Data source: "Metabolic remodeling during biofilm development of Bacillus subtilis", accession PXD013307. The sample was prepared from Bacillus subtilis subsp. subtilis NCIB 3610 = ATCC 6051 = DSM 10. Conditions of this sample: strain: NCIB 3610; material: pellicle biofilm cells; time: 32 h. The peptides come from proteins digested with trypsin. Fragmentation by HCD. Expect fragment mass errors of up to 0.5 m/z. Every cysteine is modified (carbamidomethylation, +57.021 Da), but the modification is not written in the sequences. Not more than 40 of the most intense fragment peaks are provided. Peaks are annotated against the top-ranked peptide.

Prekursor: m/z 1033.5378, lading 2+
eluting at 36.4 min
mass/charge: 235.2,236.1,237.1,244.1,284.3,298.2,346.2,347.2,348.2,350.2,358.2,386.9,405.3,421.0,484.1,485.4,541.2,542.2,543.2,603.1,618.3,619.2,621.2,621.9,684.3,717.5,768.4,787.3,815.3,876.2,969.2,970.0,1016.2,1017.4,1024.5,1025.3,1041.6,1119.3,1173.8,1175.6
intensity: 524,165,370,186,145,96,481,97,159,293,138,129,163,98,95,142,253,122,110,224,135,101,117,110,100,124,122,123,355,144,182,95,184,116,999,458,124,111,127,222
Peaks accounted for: 237.1 = b2 | 348.2 = y4 | 350.2 = b3 | 405.3 = y5 | 421.0 = b4 | 621.2 = b6 | 768.4 = y8 | 815.3 = b8 | 1024.5 = precursor-H2O^2+ | 1041.6 = y11
Call: VHLASLGHPLTGDSLYGGGSK
Probability: 90%
Modified residues: none | Calculated mass: 2065.0593 Da | Explained intensity: 35% | Cleavages seen: 9 of 20 | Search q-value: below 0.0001 | Source protein: Uncharacterized RNA pseudouridine synthase YhcT (yhcT, P54604) | Stretches of unproven order: V1-H2, S5-L6, G7-H8, P9-L10, T11-D13, S14-Y16, G18-K21